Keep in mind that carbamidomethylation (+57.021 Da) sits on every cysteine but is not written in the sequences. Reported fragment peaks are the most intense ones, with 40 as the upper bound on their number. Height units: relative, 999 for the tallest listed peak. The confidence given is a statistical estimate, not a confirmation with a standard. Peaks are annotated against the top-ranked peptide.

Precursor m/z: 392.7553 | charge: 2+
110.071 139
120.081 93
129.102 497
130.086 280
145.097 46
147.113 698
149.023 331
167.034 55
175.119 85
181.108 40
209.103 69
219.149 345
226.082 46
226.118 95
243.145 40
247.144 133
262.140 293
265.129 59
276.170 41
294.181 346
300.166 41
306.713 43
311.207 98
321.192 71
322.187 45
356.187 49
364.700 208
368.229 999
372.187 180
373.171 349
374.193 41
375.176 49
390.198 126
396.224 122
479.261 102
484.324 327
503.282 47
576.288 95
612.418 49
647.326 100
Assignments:
y1 175.119
y4 484.324
y5 612.418
y5²⁺ 306.713
a2 145.097
Proposed peptide: TAKPVLR (prob. 0.90)
Modified residues: none
Calculated mass: 783.4967 Da
Matched intensity: 8%
Bond coverage: 3 of 6
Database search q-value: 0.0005
Protein's organism: Phaffia rhodozyma
Measured neutral mass: 783.496 Da

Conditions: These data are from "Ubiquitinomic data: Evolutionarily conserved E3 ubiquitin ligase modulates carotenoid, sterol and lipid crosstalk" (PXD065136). Taxonomy: Phaffia rhodozyma. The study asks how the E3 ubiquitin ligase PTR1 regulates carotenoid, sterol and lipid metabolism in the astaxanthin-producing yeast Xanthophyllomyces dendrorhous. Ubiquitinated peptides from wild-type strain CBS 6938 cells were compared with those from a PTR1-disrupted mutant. Sample details: strain: CBS 6938; material: cells; time: 12 h culture; extract: K-ε-GG ubiquitin remnant peptide enrichment. The enzyme used for digestion was trypsin. The mass spectrometer used was Q Exactive HF-X, with HCD as the fragmentation method.